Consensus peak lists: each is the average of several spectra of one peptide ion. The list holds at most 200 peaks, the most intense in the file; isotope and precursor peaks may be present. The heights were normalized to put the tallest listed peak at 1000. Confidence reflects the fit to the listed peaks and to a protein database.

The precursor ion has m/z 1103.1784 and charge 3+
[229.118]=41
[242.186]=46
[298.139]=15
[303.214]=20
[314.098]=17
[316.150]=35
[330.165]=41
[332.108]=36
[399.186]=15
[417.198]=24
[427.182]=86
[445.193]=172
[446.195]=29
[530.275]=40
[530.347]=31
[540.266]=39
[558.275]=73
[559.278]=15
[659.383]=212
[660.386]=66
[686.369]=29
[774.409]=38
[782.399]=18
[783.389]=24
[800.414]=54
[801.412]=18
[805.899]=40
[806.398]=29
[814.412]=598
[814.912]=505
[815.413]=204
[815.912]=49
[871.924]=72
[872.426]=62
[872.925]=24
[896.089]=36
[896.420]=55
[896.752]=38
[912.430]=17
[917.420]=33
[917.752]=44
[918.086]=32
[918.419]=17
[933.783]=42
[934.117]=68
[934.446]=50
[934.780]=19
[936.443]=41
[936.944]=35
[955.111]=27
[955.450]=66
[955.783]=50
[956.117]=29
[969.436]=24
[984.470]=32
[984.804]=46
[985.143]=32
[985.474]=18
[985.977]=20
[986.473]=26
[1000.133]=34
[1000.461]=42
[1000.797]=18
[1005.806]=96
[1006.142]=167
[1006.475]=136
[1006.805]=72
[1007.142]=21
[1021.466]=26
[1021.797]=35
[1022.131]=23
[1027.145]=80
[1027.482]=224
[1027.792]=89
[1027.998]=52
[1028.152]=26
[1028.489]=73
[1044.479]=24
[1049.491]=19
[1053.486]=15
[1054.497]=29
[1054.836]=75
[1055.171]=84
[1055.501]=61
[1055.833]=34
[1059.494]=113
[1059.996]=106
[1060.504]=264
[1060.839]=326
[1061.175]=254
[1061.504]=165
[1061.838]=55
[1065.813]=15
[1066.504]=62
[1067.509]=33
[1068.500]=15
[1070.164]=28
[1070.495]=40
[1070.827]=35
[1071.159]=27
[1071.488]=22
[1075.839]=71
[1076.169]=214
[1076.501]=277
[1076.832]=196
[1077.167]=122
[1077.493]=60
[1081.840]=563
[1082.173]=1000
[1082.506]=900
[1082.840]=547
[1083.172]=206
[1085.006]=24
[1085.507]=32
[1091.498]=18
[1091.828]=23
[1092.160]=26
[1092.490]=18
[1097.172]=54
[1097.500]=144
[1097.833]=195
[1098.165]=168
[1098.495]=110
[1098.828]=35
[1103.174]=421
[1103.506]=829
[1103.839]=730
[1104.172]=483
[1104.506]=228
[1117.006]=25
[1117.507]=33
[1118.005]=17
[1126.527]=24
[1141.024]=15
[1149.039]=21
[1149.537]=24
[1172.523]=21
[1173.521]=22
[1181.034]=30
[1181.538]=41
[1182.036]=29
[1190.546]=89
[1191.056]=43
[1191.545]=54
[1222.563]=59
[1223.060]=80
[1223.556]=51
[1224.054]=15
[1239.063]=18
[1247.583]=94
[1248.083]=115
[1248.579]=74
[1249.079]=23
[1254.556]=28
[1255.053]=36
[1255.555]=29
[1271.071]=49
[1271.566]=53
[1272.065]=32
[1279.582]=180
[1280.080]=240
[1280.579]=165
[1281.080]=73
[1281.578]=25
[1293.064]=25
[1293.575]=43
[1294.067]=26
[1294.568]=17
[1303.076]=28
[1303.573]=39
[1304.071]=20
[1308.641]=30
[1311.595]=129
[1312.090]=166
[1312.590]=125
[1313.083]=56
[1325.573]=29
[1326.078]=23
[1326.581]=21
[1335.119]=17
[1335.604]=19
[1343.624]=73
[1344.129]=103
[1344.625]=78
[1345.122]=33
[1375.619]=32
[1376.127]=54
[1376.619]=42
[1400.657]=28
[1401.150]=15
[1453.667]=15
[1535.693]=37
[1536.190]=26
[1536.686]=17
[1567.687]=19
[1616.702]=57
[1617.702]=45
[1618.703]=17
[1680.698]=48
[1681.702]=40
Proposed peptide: LDSELKNM(+15.99)QDM(+15.99)VEDYRNKYEDEINKR (confidence 0.99)
Elemental formula: C137H219N39O52S2 | Calculated mass: 3306.5133 Da | Backbone bonds with an ion: 18 of 25 | Protein: Keratin, type II cytoskeletal 1 (KRT1, P04264) | Protein positions: 252-277 | Protein's organism: Homo sapiens | Order not fixed by the main ion series: L1-D2, M11-V12, Y15-R16, N17-K18, Y19-E20, I23-N24, K25-R26
Marked peaks:
* 229.118 = b(2)
* 242.186 = internal-LK
* 298.139 = b(3)-18
* 303.214 = y(2)
* 314.098 = internal-DSE-18
* 316.150 = b(3)
* 330.165 = internal-SEL
* 332.108 = internal-DSE
* 417.198 = a(4)
* 427.182 = b(4)-18
* 445.193 = b(4)
* 446.195 = b(4) 13C
* 530.275 = a(5)
* 530.347 = y(4)
* 540.266 = b(5)-18
* 558.275 = b(5)
* 559.278 = b(5) 13C
* 659.383 = y(5)
* 660.386 = y(5) 13C
* 686.369 = b(6)
* 774.409 = y(6)
* 782.399 = b(7)-18
* 783.389 = b(7)-17
* 800.414 = b(7)
* 801.412 = b(7) 13C
* 805.899 = y(12)-17^2+
* 806.398 = y(12)-17^2+ 13C
* 814.412 = y(12)^2+
* 814.912 = y(12)^2+ 13C
* 815.413 = y(12)^2+ 13C2
* 815.912 = y(12)^2+ 13C3
* 871.924 = y(13)^2+
* 872.426 = y(13)^2+ 13C
* 872.925 = y(13)^2+ 13C2
* 936.443 = y(14)^2+
* 936.944 = y(14)^2+ 13C
* 1027.145 = y(24)^3+
* 1027.482 = y(24)^3+ 13C
* 1049.491 = y(8)-17
* 1059.494 = y(16)^2+
* 1059.996 = y(16)^2+ 13C
* 1060.504 = y(16)^2+ 13C2
* 1066.504 = y(8)
* 1067.509 = y(8) 13C
* 1068.500 = y(8) 13C2
* 1081.840 = precursor-64^3+
* 1082.173 = precursor-64^3+ 13C
* 1082.506 = precursor-64^3+ 13C2
* 1082.840 = precursor-64^3+ 13C3
* 1085.006 = y(17)-64^2+
* 1085.507 = y(17)-64^2+ 13C
* 1097.172 = precursor-18^3+
* 1097.500 = precursor-17^3+
* 1097.833 = precursor-17^3+ 13C
* 1098.165 = precursor-17^3+ 13C2
* 1098.495 = precursor-17^3+ 13C3
* 1103.174 = precursor^3+
* 1103.506 = precursor^3+ 13C
* 1103.839 = precursor^3+ 13C2
* 1104.172 = precursor^3+ 13C3
* 1117.006 = y(17)^2+
* 1117.507 = y(17)^2+ 13C
* 1118.005 = y(17)^2+ 13C2
* 1126.527 = b(10)-64
* 1149.039 = y(18)-64^2+
* 1149.537 = y(18)-64^2+ 13C
* 1172.523 = b(10)-18
* 1173.521 = b(10)-17
* 1181.034 = y(18)^2+
* 1181.538 = y(18)^2+ 13C
* 1182.036 = y(18)^2+ 13C2
* 1190.546 = b(10)
* 1191.545 = b(10) 13C
* 1222.563 = y(19)-64^2+
* 1223.060 = y(19)-64^2+ 13C
* 1223.556 = y(19)-64^2+ 13C2
* 1224.054 = y(19)-64^2+ 13C3
* 1254.556 = y(19)^2+
* 1255.053 = y(19)^2+ 13C
* 1255.555 = y(19)^2+ 13C2
* 1279.582 = y(20)-64^2+
* 1280.080 = y(20)-64^2+ 13C
* 1280.579 = y(20)-64^2+ 13C2
* 1281.080 = y(20)-64^2+ 13C3
* 1303.076 = y(20)-17^2+
* 1303.573 = y(20)-17^2+ 13C
* 1304.071 = y(20)-17^2+ 13C2
* 1308.641 = y(10)
* 1311.595 = y(20)^2+
* 1312.090 = y(20)^2+ 13C
* 1312.590 = y(20)^2+ 13C2
* 1313.083 = y(20)^2+ 13C3
* 1343.624 = y(21)-64^2+
* 1344.129 = y(21)-64^2+ 13C
* 1344.625 = y(21)-64^2+ 13C2
* 1345.122 = y(21)-64^2+ 13C3
* 1375.619 = y(21)^2+
* 1376.127 = y(21)^2+ 13C
* 1376.619 = y(21)^2+ 13C2
* 1616.702 = b(14)-64
* 1617.702 = b(14)-64 13C
* 1618.703 = b(14)-64 13C2
* 1680.698 = b(14)
* 1681.702 = b(14) 13C

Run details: Organism: Homo sapiens. Frag. method: HCD.